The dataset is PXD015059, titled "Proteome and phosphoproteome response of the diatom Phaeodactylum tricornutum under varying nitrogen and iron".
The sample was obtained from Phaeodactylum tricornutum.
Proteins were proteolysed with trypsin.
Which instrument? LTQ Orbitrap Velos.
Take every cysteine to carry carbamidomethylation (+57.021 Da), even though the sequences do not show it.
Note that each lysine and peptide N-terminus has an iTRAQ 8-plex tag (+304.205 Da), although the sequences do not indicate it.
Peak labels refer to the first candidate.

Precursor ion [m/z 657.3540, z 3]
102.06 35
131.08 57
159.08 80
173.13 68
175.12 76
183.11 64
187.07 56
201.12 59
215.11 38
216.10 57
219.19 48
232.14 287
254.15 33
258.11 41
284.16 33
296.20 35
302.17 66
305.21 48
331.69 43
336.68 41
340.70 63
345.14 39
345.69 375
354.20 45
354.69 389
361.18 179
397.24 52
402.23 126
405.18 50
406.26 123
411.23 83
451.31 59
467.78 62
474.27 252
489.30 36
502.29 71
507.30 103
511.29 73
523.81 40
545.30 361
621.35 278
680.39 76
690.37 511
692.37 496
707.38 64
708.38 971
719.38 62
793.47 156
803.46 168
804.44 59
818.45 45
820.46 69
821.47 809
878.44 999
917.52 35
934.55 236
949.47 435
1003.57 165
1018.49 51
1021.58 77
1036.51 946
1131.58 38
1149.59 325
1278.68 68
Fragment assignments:
  175.12 y1 +R
  232.14 y2 +G
  361.18 y3 +E
  474.27 y4 +L
  545.30 y5 +A
  692.37 y6 +F
  878.44 y8 +GE
  949.47 y9 +A
  1036.51 y10 +S
  1149.59 y11 +L
  406.26 b1 +T
  507.30 b2 +T
  621.35 b3 +N
  708.38 b4 +S
  821.47 b5 +L
  934.55 b6 +L
  1021.58 b7 +S
  1278.68 b10 +AGE
  215.11 y2-NH3
  1018.49 y10-H2O
  1131.58 y11-H2O
  489.30 b2-H2O
  690.37 b4-H2O
  803.46 b5-H2O
  804.44 b5-NH3
  917.52 b6-NH3
  1003.57 b7-H2O
  680.39 a4
  793.47 a5
  131.08 int(SA-CO)
  159.08 int(SA)
  173.13 int(SL-CO)
  183.11 int(SL-H2O)
  187.07 int(GE)
  201.12 int(SL)
  216.10 int(TN)
  258.11 int(AGE)
  345.14 int(SAGE)
  405.18 int(AGEF)
  102.06 E immonium
Peptide candidates: {"TTNSLLSAGEFALEGR": 0.99}
Mods: only the fixed ones | Calculated monoisotopic mass: 1969.0423 Da | Mass error: -1.1 ppm | Explained intensity: 82% | Bonds covered: 14 of 15 | Source protein: Aspartokinase (PHATRDRAFT_47956, B7G5H9) | Taxon: Phaeodactylum tricornutum | Order taken from the database: G9-E10